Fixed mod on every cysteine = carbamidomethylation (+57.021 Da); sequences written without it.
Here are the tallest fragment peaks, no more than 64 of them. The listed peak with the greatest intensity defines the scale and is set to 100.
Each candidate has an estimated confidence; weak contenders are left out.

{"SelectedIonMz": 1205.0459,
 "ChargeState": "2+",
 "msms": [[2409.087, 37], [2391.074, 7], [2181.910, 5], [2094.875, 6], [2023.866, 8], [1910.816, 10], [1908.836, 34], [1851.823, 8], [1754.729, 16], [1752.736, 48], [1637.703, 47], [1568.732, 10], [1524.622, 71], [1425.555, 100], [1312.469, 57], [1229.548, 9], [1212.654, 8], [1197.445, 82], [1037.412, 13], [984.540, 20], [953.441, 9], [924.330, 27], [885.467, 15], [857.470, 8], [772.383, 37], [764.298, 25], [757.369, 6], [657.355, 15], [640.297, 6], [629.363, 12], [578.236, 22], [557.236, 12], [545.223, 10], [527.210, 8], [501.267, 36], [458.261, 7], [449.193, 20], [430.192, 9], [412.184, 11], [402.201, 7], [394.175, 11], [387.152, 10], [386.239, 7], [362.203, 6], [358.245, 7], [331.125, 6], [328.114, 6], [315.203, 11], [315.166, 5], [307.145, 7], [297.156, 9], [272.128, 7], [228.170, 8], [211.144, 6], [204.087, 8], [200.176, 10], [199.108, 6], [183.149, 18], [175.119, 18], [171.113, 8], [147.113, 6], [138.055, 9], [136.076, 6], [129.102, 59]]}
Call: KVSADGVDIVLDCLCGEECNR 99%
PTMs: only the fixed ones
Formula: C96H161N29O37S3
Theoretical neutral mass: 2408.0770 Da
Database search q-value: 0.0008
Residues whose order the peaks leave open: K1-V2, G6-V7, G16-E17, C19-N20
Labelled peaks: 175.12: y1, 200.18: a2, 211.14: b2-17, 228.17: b2, 315.20: b3, 331.13: SADG internal, 358.25: a4, 386.24: b4, 387.15: DGVD internal, 449.19: y3, 501.27: b5, 578.24: y4, 629.36: a7, 657.36: b7, 764.30: y6, 772.38: b8, 857.47: a9, 885.47: b9, 924.33: y7, 984.54: b10, 1037.41: y8, 1197.45: y9, 1212.65: b12, 1312.47: y10, 1425.56: y11, 1524.62: y12, 1637.70: y13, 1752.74: y14, 1908.84: y16, 2023.87: y17, 2094.88: y18, 2181.91: y19, 2409.09: prec

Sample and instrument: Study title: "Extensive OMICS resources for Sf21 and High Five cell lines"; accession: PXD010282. The study covers Spodoptera frugiperda and Trichoplusia ni. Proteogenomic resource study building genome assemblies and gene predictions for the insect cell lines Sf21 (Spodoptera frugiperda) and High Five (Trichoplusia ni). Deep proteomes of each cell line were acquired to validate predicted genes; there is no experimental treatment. Recorded for this sample: strain: Sf21; material: cells; extract: tryptic peptides, high pH reversed-phase prefractionated; method: MaxQuant Andromeda peak list, HCD FTMS. Protein digestion was performed with trypsin. Processing: isotope clusters collapsed and converted to charge 1; other peaks left as measured.